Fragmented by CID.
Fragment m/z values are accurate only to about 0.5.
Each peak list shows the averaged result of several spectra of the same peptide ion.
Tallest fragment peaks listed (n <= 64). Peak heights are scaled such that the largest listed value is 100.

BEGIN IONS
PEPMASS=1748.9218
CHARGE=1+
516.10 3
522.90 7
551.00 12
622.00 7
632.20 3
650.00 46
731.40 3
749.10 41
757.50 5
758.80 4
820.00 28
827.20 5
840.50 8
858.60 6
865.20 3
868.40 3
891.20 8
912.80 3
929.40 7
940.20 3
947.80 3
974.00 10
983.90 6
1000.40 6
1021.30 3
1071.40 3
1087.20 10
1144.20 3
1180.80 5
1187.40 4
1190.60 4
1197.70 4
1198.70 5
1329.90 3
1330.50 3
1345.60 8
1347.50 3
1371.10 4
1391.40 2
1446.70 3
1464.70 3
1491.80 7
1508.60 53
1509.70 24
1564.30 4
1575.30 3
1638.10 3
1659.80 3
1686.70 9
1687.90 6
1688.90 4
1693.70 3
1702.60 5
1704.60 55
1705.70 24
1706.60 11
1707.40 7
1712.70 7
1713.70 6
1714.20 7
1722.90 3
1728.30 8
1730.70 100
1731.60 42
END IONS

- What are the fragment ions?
  y9 = 1000.40; y12 = 1345.60; y13 = 1508.60; b4 = 551.00; b5 = 650.00; b6 = 749.10; b7 = 820.00; b10-H2O = 1087.20; precursor-H2O = 1730.70; y13 M+1 = 1509.70

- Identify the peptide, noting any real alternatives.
  * Q[Gln->pyro-Glu]EYFVVAATLQDIIR (prob. 0.99)

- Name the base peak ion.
  It is precursor-H2O at m/z 1730.70: the whole peptide after loss of water.